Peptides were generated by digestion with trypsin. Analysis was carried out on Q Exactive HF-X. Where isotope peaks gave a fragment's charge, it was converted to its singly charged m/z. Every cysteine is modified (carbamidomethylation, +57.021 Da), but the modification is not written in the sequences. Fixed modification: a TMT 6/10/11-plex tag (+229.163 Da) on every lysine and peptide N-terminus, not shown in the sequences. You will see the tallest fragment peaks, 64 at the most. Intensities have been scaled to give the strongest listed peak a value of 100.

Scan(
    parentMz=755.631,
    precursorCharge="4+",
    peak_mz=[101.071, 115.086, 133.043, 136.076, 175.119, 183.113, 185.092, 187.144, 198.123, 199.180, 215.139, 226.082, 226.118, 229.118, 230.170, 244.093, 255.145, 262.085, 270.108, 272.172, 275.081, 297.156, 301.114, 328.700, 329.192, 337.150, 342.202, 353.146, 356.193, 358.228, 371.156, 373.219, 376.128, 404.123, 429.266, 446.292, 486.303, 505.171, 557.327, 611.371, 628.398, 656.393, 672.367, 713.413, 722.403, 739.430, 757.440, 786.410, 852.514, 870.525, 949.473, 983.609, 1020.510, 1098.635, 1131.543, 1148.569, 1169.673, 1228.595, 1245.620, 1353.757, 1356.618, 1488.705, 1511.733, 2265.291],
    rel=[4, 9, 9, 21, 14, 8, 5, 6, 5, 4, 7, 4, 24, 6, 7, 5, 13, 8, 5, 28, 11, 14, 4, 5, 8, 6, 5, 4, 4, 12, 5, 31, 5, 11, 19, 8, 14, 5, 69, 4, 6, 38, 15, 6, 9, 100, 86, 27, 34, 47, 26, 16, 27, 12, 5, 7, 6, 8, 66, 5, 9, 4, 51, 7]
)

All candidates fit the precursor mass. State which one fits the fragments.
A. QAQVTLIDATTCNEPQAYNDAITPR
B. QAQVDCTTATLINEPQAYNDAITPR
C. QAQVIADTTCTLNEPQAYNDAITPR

A. b and y ions matched to peaks: 20 for A, 15 for B and 15 for C.

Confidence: 99%
Labelled peaks: y(1) (175.119) | y(2) (272.172) | y(3) (373.219) | y(4) (486.303) | y(6) (672.367) | y(7) (786.410) | y(8) (949.473) | y(9) (1020.510) | y(10) (1148.569) | y(11) (1245.620) | y(13) (1488.705) | b(1) (358.228) | b(2) (429.266) | b(3) (557.327) | b(4) (656.393) | b(5) (757.440) | b(6) (870.525) | b(7) (983.609) | b(8) (1098.635) | b(9) (1169.673) | y(2)-NH3 (255.145) | y(3)-NH3 (356.193) | y(10)-NH3 (1131.543) | y(11)-NH3 (1228.595) | b(5)-H2O (739.430) | b(6)-H2O (852.514) | b(11)-H2O (1353.757) | a(4) (628.398) | int TL-CO (187.144) | int PQ-CO (198.123) | int TL (215.139) | int NE-H2O (226.082) | int PQ (226.118) | int ID (229.118) | int NE (244.093) | int TC (262.085) | int CN (275.081) | int PQA (297.156) | int NDA (301.114) | int LID (342.202) | int TCN (376.128) | int CNE (404.123) | int TCNE (505.171) | Imm-Q (101.071) | Imm-C(cam) (133.043) | Imm-Y (136.076) | tag ion (230.170)